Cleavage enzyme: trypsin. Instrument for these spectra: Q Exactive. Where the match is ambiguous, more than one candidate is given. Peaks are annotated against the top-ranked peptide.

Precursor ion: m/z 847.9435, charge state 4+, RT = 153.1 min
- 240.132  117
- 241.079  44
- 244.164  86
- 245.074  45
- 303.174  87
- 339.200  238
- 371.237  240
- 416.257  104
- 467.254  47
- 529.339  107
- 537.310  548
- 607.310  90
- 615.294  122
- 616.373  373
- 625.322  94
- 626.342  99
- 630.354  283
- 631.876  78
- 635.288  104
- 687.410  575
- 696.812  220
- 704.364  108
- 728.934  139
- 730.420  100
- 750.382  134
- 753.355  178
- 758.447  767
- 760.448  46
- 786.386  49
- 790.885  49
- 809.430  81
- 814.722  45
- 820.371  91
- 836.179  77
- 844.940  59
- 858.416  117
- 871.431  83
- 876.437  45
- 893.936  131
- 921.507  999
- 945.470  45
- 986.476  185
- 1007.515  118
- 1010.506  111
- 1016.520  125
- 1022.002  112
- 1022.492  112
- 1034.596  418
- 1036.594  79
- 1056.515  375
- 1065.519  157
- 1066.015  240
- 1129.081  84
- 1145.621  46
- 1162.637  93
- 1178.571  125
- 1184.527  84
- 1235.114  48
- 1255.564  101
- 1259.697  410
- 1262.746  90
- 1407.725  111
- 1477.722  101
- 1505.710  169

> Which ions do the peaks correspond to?
303.174 y2 +QR | 416.257 y3 +L | 529.339 y4 +L | 616.373 y5 +S | 687.410 y6 +A | 758.447 y7 +A | 921.507 y8 +Y | 1034.596 y9 +L | 1162.637 y10 +Q | 1259.697 y11 +P | 630.354 y11²⁺ | 371.237 b3 +RTL | 635.288 b5 +PS(+79.97) | 1184.527 b10 | 1255.564 b11 +A | 696.812 b12²⁺ +H | 1505.710 b13 +L | 753.355 b13²⁺ | 858.416 b15²⁺ +PL | 893.936 b16²⁺ +A | 615.294 b17³⁺ +G | 986.476 b18²⁺ +Q | 1022.002 b19²⁺ +A | 1065.519 b20²⁺ +S | 1145.621 y10-NH3 | 537.310 b5-H3PO4 | 1407.725 b13-H3PO4 | 704.364 b13-H3PO4²⁺ | 809.430 b15-H3PO4²⁺ | 844.940 b16-H3PO4²⁺ | 1016.520 b20-H3PO4²⁺ | 1056.515 b20-H2O²⁺ | 1129.081 b22-H3PO4²⁺ | 339.200 internal-PQL | 467.254 internal-PLAGQ | 1066.015 b20²⁺ 13C

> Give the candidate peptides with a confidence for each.
  RTLPS(+79.97)PPPEEAHLPLAGQASPQLYAASLLQR (almost certain, 98%)

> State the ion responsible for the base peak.
Ion: y8. m/z: 921.507. Corresponds to the last 8 residues (YAASLLQR), charge 1+.

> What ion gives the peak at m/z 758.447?
You are looking at y7 at m/z 758.447, which corresponds to the last 7 residues (AASLLQR), charge 1+.

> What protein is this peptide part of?
Zinc finger piccolo-type domain-containing protein (EGK_11633, G7MIM0, Macaca mulatta), residues 2911 to 2941 (other genes whose proteins hold it: 1).

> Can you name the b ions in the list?
b3, b5, b10, b11, b12, b13, b15, b16, b17, b18, b19 and b20.